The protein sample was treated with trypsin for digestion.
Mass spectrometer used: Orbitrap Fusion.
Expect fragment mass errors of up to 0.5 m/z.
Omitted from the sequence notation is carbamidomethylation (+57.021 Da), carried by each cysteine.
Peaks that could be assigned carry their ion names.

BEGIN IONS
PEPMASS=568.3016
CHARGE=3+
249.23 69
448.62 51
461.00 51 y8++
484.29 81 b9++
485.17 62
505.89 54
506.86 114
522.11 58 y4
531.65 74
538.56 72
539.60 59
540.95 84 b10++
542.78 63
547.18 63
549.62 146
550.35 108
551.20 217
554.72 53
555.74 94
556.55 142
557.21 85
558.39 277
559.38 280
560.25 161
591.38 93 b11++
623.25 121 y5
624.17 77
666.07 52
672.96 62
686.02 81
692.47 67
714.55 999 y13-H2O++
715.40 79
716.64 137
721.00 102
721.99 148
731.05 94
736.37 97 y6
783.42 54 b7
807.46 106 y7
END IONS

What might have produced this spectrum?
1. EKPTVDIIAITDEMK [high]